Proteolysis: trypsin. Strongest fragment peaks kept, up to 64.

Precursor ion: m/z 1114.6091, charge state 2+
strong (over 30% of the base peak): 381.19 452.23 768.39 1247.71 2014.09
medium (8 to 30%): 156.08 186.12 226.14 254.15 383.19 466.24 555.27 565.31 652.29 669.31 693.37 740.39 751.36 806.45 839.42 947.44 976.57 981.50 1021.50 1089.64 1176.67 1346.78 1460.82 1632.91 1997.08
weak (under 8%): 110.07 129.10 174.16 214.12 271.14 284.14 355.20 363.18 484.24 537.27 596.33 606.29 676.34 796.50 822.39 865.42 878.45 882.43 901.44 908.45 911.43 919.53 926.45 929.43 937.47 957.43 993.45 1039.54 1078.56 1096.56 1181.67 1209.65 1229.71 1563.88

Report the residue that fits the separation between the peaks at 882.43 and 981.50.
Difference 99.07, in line with valine (V) (residue mass 99.07).

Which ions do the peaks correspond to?
156.08 y1, 381.19 y4, 452.23 y5, 565.31 y6, 693.37 y7, 806.45 y8, 919.53 y9, 976.57 y10, 1089.64 y11, 1176.67 y12, 1247.71 y13, 1346.78 y14, 1460.82 y15, 1632.91 y17, 214.12 b2, 768.39 b8, 882.43 b9, 981.50 b10, 363.18 y4-H2O, 676.34 y7-NH3, 1229.71 y13-H2O, 1997.08 y21-H2O, 751.36 b8-NH3, 186.12 a2, 740.39 a8, 254.15 VPG internal, 383.19 PGVE internal, 484.24 PGVET internal, 555.27 PGVETA internal, 110.07 Imm-H

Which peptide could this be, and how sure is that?
  NVPGVETANVASLGLLQLAPGAH (prob. 0.99)

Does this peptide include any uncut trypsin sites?
Count: 0.

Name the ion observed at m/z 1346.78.
m/z 1346.78 is labelled y14, which refers to the last 14 residues (VASLGLLQLAPGAH), charge 1+.

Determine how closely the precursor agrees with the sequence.
A theoretical m/z of 1114.6053 puts the error at +3.4 ppm.

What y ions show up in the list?
y1, y4, y5, y6, y7, y8, y9, y10, y11, y12, y13, y14, y15 and y17.